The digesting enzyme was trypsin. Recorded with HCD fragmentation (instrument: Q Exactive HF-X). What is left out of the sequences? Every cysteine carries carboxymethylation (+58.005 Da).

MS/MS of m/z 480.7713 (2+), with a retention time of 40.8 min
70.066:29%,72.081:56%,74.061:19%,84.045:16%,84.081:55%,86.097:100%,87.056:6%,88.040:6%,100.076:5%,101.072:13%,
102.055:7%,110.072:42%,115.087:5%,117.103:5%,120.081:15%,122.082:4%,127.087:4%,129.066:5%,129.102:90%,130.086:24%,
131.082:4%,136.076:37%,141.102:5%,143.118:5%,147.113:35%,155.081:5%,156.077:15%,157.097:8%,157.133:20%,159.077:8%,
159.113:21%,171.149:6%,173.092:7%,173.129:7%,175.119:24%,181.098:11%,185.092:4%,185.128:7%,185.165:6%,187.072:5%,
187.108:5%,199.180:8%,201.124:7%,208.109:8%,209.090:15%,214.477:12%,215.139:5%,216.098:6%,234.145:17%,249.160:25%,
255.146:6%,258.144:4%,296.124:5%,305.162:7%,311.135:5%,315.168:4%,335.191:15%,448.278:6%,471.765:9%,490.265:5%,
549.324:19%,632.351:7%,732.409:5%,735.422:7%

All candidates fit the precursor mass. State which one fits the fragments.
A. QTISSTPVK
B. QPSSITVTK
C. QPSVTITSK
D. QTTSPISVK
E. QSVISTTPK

Candidate C. Tally of matched b and y ions: 1 for A, 3 for B, 6 for C, 1 for D and 3 for E.

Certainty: 99%
Peak identities:
147.113	y1 +K
234.145	y2 +S
335.191	y3 +T
448.278	y4 +I
549.324	y5 +T
735.422	y7 +SV
129.102	y1-H2O
130.086	y1-NH3
208.109	b2-H2O
209.090	b2-NH3
296.124	b3-NH3
101.072	a1
471.765	p-H2O 2+
70.066	immonium P
72.081	immonium V
74.061	immonium T
84.045	immonium Q-NH3
84.081	immonium K-NH3
86.097	immonium L/I